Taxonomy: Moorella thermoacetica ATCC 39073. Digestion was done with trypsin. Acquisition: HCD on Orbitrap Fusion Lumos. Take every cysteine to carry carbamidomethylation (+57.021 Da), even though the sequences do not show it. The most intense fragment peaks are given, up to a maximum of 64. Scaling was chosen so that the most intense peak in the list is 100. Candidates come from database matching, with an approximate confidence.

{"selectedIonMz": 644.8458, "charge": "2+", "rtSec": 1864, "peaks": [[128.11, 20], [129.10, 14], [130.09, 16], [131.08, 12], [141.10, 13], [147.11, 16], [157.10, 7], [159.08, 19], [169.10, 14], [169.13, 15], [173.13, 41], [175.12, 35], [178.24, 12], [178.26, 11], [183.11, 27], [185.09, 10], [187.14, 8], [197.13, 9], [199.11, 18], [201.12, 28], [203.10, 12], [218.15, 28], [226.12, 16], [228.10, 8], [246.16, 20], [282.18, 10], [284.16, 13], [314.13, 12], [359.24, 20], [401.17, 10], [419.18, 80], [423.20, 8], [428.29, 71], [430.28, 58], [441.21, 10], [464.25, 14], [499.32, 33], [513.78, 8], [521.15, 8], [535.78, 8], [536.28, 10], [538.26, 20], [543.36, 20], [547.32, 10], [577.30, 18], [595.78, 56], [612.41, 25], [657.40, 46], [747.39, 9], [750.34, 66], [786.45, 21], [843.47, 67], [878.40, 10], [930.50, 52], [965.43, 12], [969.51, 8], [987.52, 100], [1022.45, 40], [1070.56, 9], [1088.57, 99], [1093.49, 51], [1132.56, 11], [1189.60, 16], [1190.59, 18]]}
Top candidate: VTTGSGENIALAR [99%]
Modified residues: none
Monoisotopic mass: 1287.6783 Da
Precursor error: -1.0 ppm
Share of listed intensity explained: 46%
Backbone bonds with an ion: 11 of 12
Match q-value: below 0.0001
Order taken from the database: V1-T2
Fragment matches:
175.12 → y1
246.16 → y2
359.24 → y3
430.28 → y4
543.36 → y5
657.40 → y6
786.45 → y7
843.47 → y8
930.50 → y9
987.52 → y10
1088.57 → y11
201.12 → b2
969.51 → y10-H2O
1070.56 → y11-H2O
535.78 → y11-H2O(2+)
183.11 → b2-H2O
284.16 → b3-H2O
173.13 → a2
131.08 → TG-CO internal
159.08 → TG internal
185.09 → TT-H2O internal
203.10 → TT internal
536.28 → y11-H2O(2+) isotope
Probable second peptide in the scan: VPAGSQPDFTDR [z=2] - b2 197.13, y4 538.26, y6 750.34, y7 878.40, y8 965.43, y9 1022.45, y10 1093.49